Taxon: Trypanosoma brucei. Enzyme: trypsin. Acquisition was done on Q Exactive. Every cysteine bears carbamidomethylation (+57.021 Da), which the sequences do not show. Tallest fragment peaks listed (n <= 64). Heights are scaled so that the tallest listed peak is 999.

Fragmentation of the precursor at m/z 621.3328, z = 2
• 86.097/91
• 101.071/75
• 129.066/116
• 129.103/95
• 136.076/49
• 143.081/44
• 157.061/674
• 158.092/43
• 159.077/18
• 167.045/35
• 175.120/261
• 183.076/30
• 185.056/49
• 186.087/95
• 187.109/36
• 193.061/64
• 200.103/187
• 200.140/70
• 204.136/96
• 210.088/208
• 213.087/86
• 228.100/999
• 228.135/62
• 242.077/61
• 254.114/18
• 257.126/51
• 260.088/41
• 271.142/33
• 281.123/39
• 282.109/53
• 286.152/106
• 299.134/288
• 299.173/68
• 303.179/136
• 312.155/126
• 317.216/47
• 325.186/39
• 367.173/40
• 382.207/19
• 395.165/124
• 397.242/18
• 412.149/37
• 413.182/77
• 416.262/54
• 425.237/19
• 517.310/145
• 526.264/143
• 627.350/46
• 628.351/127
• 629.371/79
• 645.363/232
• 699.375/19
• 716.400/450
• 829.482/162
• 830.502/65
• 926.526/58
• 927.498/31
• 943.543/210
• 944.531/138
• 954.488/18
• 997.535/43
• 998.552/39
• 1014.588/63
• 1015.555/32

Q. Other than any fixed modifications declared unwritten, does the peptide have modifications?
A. Yes. Mods: formylation on the N-terminus.

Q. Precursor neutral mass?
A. Neutral mass: 1240.651 Da; formula: (m/z − 1.00728) × 2.

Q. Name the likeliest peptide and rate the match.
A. (fo)-QAANLAQTLQR (probable)

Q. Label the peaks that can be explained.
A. [(175.120, "y_1"), (303.179, "y_2"), (416.262, "y_3"), (517.310, "y_4"), (645.363, "y_5"), (716.400, "y_6"), (829.482, "y_7"), (943.543, "y_8"), (1014.588, "y_9"), (157.061, "b_1"), (228.100, "b_2"), (299.134, "b_3"), (413.182, "b_4"), (526.264, "b_5"), (158.092, "y_1-NH3"), (286.152, "y_2-NH3"), (627.350, "y_5-H2O"), (628.351, "y_5-NH3"), (699.375, "y_6-NH3"), (997.535, "y_9-NH3"), (210.088, "b_2-H2O"), (281.123, "b_3-H2O"), (282.109, "b_3-NH3"), (395.165, "b_4-H2O"), (129.066, "a_1"), (200.103, "a_2"), (271.142, "a_3"), (143.081, "int AA"), (186.087, "int AN"), (200.140, "int NL-CO"), (228.135, "int NL"), (257.126, "int AAN"), (299.173, "int ANL"), (86.097, "imm. L/I"), (101.071, "imm. Q")]